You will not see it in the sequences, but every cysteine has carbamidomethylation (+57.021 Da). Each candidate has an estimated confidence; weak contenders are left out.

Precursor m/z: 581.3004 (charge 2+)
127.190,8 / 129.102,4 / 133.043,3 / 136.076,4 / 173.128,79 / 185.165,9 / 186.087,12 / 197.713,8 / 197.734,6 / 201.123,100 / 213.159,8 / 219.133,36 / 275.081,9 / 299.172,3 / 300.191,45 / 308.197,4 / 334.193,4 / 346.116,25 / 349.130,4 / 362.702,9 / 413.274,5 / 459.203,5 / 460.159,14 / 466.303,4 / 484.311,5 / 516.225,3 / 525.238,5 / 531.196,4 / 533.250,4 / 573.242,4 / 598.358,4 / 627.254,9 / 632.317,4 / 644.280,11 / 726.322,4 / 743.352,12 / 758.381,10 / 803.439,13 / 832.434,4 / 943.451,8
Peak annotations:
- 219.133: y2
- 201.123: b2
- 300.191: b3
- 413.274: b4
- 484.311: b5
- 598.358: b6
- 758.381: b7
- 466.303: b5-H2O
- 173.128: a2
- 185.165: int(VI-CO)
- 186.087: int(AN)
- 213.159: int(VI)
- 275.081: int(NC)
- 299.172: int(IAN)
- 346.116: int(ANC)
- 459.203: int(IANC)
- 460.159: int(NCGQ)
- 133.043: imm C(cam)
Interpretation: TVVIANCGQLS
Confidence: 0.99
Molecular formula: C48H84N14O17S; Calculated mass: 1160.5860 Da; Intensity explained: 73%; Cleavages seen: 7 of 10; Precursor neutral mass: 1160.586 Da; Stretches of unproven order: T1-V2, G8-Q9, L10-S11

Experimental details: Cleavage enzyme: trypsin. Fragmented using HCD.